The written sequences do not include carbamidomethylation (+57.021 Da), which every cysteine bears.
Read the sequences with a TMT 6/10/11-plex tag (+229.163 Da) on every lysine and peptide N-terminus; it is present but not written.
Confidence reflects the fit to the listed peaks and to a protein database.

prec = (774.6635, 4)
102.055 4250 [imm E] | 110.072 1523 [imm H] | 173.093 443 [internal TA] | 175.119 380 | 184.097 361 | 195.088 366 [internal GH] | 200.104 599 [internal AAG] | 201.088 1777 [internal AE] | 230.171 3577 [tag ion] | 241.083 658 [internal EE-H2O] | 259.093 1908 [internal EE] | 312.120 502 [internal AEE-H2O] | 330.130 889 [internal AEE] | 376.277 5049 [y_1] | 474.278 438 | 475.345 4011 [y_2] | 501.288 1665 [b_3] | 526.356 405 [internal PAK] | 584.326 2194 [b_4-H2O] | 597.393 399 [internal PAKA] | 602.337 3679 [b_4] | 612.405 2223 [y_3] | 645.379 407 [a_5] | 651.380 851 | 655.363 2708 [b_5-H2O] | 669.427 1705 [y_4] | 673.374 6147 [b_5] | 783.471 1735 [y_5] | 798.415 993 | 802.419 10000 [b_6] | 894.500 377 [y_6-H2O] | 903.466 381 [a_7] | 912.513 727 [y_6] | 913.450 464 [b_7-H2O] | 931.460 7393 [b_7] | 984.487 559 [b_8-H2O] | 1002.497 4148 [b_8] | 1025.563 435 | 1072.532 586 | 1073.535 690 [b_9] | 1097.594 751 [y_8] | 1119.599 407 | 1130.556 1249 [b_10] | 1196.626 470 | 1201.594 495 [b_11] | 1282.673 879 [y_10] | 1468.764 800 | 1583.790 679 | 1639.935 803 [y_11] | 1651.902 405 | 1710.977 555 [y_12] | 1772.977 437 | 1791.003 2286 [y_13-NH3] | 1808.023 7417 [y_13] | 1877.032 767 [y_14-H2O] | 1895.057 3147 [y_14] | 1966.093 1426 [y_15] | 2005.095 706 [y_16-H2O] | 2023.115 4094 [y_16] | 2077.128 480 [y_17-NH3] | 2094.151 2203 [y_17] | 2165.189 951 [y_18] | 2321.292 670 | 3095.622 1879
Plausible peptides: {"GDVTAEEAAGASPAKANGQENGHVK": "very strong, 99%"}
Mods: only the fixed ones
Calculated mass: 3094.6252 Da
Intensity explained: 91%
Bond coverage: 20 of 24
From protein: MARCKS-related protein (MARCKSL1, P49006)
Position in protein: 11-35
Precursor neutral mass: 3094.625 Da
Order taken from the database: G1-V3, A16-N17, G18-Q19

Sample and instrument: The sample derives from Homo sapiens. The sample: strain: iPSC line with NKX2-1 GFP and SFTPC tdTomato reporters; material: iPSC-derived alveolar epithelial type 2 cells; genotype: doxycycline-inducible KRAS G12D in AAVS1; extract: whole proteome; tmt mix: doxycycline vs vehicle. Digestion enzyme: trypsin. The experiment used Q Exactive HF-X as its mass spectrometer. The software merged each recognised isotope cluster into one peak at charge 1.